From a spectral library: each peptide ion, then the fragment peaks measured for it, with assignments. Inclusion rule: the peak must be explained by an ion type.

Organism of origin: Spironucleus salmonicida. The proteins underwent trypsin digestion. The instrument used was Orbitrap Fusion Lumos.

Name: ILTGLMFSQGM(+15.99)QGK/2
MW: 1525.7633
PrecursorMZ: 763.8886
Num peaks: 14
199.180 25 a2+
227.174 22 b2+
272.159 20 internal LTG
385.243 14 b4+
415.230 20 y4-CH4SO+
664.301 18 y6+
687.340 41 y7-CH4SO+
751.335 65 y7+
834.406 47 y8-CH4SO+
898.403 100 y8+
1029.445 69 y9+
1199.548 17 y11+
1200.545 20 y11+ 13C
1300.594 51 y12+
Probability: 0.99

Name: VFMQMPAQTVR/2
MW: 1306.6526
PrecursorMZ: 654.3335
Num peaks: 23
120.081 11 immonium F
175.119 3 y1+
219.148 22 a2+
247.143 24 b2+
260.105 20 internal MQ
274.186 2 y2+
336.194 3 y6++
375.234 2 y3+
378.183 2 b3+
391.146 2 internal MQM
398.203 1 internal PAQT
407.173 9 internal FMQ
503.290 2 y4+
506.242 4 b4+
574.328 4 y5+
671.381 100 y6+
802.422 40 y7+
912.471 2 y8-H2O+
913.454 9 y8-NH3+
930.480 35 y8+
1044.494 2 y9-NH3+
1061.520 26 y9+
1208.588 2 y10+
Probability: 0.99

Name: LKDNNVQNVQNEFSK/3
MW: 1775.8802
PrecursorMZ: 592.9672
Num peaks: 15
129.102 7 y1-H2O+
147.112 7 y1+
381.212 15 y3+
455.222 10 b8-NH3++
585.296 31 b5+
624.297 40 y5+
684.366 39 b6+
734.348 24 y6-H2O+
735.328 59 y6-NH3+
752.354 100 y6+
812.417 13 b7+
851.423 19 y7+
926.465 42 b8+
965.464 69 y8+
1076.493 31 y9-NH3+
Probability: 0.99